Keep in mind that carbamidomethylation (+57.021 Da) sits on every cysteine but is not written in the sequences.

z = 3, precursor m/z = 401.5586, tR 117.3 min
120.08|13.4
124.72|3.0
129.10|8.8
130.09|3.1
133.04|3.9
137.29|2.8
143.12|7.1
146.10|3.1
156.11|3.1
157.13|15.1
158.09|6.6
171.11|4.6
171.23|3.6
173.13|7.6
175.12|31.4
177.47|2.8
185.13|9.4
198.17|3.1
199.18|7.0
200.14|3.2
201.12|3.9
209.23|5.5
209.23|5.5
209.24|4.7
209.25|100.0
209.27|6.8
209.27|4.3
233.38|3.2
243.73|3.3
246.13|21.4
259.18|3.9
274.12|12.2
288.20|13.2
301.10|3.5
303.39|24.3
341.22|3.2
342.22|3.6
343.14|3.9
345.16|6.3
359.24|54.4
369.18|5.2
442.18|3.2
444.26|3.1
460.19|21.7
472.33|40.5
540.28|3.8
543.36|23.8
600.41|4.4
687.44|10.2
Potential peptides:
- CIADLSALALR: 99%
Mods: only the fixed ones | Molecular formula: C51H91N15O16S | Theoretical neutral mass: 1201.6489 Da | Mass error: +4.2 ppm | Share of listed intensity explained: 51% | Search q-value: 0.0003 | Source protein: ATP synthase subunit b, mitochondrial (ATPsynB, Q94516) | Residues: 229-239 | Organism: Drosophila melanogaster | Measured neutral mass: 1201.654 Da | Order not shown by the fragments: C1-I2, L5-S6
Fragment assignments:
ion	m/z
y(1)	175.12
y(2)	288.20
y(3)	359.24
y(4)	472.33
y(5)	543.36
b(2)	274.12
b(3)	345.16
b(4)	460.19
y(1)-NH3	158.09
y(3)-NH3	342.22
b(4)-H2O	442.18
a(1)	133.04
a(2)	246.13
internal IA-CO	157.13
internal LS-CO	173.13
internal IA	185.13
internal LS	201.12

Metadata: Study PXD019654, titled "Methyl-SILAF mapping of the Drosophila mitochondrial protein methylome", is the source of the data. Origin (species): Drosophila melanogaster. Cleavage enzyme: trypsin. The method of fragmentation was HCD.